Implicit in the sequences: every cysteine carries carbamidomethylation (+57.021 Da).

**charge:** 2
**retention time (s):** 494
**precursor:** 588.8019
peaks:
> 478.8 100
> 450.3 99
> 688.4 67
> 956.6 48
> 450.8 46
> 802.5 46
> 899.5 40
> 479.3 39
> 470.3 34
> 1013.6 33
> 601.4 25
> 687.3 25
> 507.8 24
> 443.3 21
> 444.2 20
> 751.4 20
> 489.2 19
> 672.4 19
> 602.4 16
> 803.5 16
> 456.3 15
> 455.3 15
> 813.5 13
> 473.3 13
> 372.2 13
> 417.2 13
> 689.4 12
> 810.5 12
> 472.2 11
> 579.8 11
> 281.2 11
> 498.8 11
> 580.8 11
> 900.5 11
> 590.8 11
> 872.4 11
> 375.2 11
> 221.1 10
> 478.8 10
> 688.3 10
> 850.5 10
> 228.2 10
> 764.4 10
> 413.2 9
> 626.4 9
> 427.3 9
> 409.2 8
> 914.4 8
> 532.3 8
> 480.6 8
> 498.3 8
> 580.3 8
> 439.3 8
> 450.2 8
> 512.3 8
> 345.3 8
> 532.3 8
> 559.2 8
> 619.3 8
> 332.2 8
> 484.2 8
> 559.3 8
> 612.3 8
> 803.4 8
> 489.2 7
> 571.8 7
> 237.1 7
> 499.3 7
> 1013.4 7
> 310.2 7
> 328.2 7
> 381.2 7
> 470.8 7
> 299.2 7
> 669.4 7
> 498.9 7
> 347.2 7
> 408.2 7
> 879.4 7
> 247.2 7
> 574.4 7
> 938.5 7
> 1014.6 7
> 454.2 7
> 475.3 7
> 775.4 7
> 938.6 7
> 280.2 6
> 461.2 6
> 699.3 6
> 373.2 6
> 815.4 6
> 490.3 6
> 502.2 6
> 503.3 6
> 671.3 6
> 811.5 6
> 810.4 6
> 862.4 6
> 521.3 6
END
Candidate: YGGPNSQQVVK
Probability: 0.99
Theoretical neutral mass: 1175.5935 Da
Bonds covered: 8 of 10
From protein: Dipeptidyl aminopeptidase B (DAP2, P18962)
Species: Saccharomyces cerevisiae
Neutral mass: 1175.589 Da
Specificity: one end was not made by the enzyme
Stretches of unproven order: V9-K11
Annotated peaks: 221.1 is b2 | 228.2 is y2-H2O | 345.3 is y3 | 347.2 is a4 | 375.2 is b4 | 450.3 is y8++ | 455.3 is y4-H2O | 456.3 is y4-NH3 | 461.2 is a5 | 472.2 is b5-NH3 | 473.3 is y4 | 478.8 is y9++ | 489.2 is b5 | 490.3 is b5 iso1 | 559.2 is b6-NH3 | 579.8 is precursor-H2O++ | 601.4 is y5 | 687.3 is b7-NH3 | 688.3 is b7-NH3 iso1 | 688.4 is y6 | 689.4 is y6 iso1 | 802.5 is y7 | 803.4 is y7 iso1 | 815.4 is b8-NH3 | 899.5 is y8 | 900.5 is y8 iso1 | 914.4 is b9-NH3 | 938.5 is y9-H2O | 956.6 is y9 | 1013.6 is y10 | 1014.6 is y10 iso1

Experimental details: Taxon: Saccharomyces cerevisiae. Protease for the digest: trypsin. Fragments were measured at unit resolution, so match them within 0.5 m/z.